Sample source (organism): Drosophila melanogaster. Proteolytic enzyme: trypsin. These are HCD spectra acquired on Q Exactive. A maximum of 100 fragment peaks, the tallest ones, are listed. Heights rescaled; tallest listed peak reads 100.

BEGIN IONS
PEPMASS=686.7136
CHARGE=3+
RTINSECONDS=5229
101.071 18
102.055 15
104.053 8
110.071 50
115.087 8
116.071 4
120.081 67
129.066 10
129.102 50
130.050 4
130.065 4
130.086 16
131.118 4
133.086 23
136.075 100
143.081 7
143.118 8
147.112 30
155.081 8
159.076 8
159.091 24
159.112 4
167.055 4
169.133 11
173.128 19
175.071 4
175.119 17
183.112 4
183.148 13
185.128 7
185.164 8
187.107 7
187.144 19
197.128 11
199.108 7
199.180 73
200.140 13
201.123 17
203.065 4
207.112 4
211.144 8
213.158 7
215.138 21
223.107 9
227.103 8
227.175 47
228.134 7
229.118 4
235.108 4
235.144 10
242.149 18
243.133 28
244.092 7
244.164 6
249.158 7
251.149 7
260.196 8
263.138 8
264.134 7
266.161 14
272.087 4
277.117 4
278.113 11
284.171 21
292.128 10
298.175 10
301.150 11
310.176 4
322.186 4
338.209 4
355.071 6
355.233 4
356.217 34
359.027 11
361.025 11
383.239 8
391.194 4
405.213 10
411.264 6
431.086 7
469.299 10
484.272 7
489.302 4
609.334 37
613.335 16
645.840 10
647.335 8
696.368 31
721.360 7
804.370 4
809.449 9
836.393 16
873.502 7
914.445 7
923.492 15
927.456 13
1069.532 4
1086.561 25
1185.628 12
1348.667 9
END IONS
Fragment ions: {"immonium Q": 101.071, "immonium E": 102.055, "immonium H": 110.071, "y1-H2O": 129.102, "y1-NH3": 130.086, "immonium Y": 136.075, "y1": 147.112, "a2": 199.180, "b2": 227.175, "y2-H2O": 266.161, "y2": 284.171, "internal ISP": 298.175, "b3-H2O": 338.209, "internal ILQ": 355.233, "b3": 356.217, "y3": 383.239, "internal QYV": 391.194, "internal LQY": 405.213, "b4": 469.299, "internal EILQ": 484.272, "y5": 609.334, "y6": 696.368, "y7": 809.449, "b7": 873.502, "y8": 923.492, "y9-NH3": 1069.532, "y9": 1086.561, "y10": 1185.628}
Sequences that fit:
1. ILEILQYVYNISPEVHK: 99%
Mods: none | Precursor mass error: -0.4 ppm | From protein: V-type proton ATPase subunit G (Vha13, Q9XZH6) | Position in protein: 96-112 | Protein's organism: Drosophila melanogaster